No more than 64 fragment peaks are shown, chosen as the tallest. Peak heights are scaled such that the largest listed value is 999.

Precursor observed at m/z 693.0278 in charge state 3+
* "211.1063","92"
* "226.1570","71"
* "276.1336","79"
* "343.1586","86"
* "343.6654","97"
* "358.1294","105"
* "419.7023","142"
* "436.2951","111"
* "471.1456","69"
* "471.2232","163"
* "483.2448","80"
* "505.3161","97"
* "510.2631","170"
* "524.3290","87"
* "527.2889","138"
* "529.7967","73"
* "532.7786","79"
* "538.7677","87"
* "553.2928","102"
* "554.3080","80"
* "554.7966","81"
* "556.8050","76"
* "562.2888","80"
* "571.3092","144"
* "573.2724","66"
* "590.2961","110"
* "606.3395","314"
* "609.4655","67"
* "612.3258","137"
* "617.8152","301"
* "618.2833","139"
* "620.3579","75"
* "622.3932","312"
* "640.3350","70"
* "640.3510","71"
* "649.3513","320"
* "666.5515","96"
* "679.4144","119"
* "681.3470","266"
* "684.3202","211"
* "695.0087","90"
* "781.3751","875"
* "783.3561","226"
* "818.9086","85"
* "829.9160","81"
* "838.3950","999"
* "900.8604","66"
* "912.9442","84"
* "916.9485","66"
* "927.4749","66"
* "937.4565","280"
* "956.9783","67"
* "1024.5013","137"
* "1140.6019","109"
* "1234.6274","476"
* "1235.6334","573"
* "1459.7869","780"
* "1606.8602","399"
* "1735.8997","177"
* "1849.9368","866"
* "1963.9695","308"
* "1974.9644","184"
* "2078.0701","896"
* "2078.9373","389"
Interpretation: LNDQFPKPLSVGPMAGFMK
How sure: 0.99
Modified residues: none; Monoisotopic mass: 2076.0536 Da; Neutral mass: 2076.062 Da; Specificity: one end was not made by the enzyme; Residues the ladder does not order: P6-K7, P8-L9, M14-K19
Fragment assignments: 211.1063 [b2-NH3] | 226.1570 [int PK] | 276.1336 [int QF] | 343.1586 [b3] | 419.7023 [y8++] | 471.2232 [b4] | 527.2889 [b9++] | 562.2888 [b10-NH3++] | 590.2961 [a5] | 617.8152 [y12++] | 618.2833 [b5] | 622.3932 [int PKPLSV] | 640.3350 [b12-NH3++] | 684.3202 [y6] | 781.3751 [y7] | 838.3950 [y8] | 916.9485 [y17-NH3++] | 937.4565 [y9] | 956.9783 [b18-H2O++] | 1024.5013 [y10] | 1140.6019 [b10] | 1234.6274 [y12] | 1235.6334 [y12 iso1] | 1459.7869 [y14] | 1606.8602 [y15] | 1849.9368 [y17] | 1963.9695 [y18]

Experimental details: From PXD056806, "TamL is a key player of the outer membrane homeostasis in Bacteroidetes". The sample derives from Flavobacterium johnsoniae. Sample conditions: medium: CYE medium. Digestion: trypsin. The mass spectrometer was timsTOF Pro.